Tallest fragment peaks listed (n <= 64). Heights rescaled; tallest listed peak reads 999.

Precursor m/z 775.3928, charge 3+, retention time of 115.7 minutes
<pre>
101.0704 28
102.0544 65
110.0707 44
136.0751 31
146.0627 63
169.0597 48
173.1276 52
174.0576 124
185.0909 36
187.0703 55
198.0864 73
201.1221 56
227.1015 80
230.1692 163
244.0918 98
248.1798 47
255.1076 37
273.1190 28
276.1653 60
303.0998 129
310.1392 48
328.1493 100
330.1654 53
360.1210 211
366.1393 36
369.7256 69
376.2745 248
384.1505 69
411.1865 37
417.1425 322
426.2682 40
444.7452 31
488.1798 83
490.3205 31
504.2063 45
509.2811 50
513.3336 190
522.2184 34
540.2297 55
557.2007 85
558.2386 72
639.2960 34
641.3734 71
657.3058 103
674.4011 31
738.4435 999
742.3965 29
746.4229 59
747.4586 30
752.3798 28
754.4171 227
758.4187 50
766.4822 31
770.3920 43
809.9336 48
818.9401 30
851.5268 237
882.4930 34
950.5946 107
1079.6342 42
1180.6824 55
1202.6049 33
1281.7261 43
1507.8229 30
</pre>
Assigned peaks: y1 = 376.2745, y2 = 513.3336, y4 = 738.4435, y4²⁺ = 369.7256, y5 = 851.5268, y5²⁺ = 426.2682, y6 = 950.5946, y7 = 1079.6342, y8 = 1180.6824, y9 = 1281.7261, y9²⁺ = 641.3734, y11 = 1507.8229, y11²⁺ = 754.4171, y12²⁺ = 818.9401, b1 = 174.0576, b2 = 303.0998, b3 = 360.1210, b4 = 417.1425, b5 = 488.1798, y12-H2O²⁺ = 809.9336, b6-H2O = 557.2007, a1 = 146.0627, internal-EG-H2O = 169.0597, internal-SL-CO = 173.1276, internal-EG = 187.0703, internal-SL = 201.1221, internal-EP = 227.1015, internal-EGG = 244.0918, internal-GGAS = 273.1190, internal-PET-H2O = 310.1392, internal-PET = 328.1493, internal-SLE = 330.1654, internal-PETTE = 558.2386, internal-PETTEV = 657.3058, immonium Q = 101.0704, immonium E = 102.0544, immonium H = 110.0707, cleaved tag = 230.1692
Rank 1: [Acetyl]-MEGGASLEPETTEVLPQHK[TMT6plex], secure, 99%
Elemental formula: C97[13C]4H163N24[15N]O35S; Error: -0.1 ppm; Intensity explained: 81%; Protein match: Acyl-CoA dehydrogenase family member 11 (ACAD11, A0ABI8A4X9); Location: 1-19; Protein's organism: Felis catus; Observed mass: 2323.157 Da; Residues the ladder does not order: S6-L7, P9-E10, P16-Q17

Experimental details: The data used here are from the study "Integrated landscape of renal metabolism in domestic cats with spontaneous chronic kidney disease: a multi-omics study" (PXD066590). Material from Felis catus was analysed. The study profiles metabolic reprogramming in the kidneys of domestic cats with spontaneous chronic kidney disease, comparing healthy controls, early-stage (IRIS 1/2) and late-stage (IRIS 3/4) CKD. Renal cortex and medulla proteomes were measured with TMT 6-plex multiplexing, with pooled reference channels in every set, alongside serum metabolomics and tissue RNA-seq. Protease used: trypsin. The mass spectrometer used for acquisition was Orbitrap Fusion Lumos.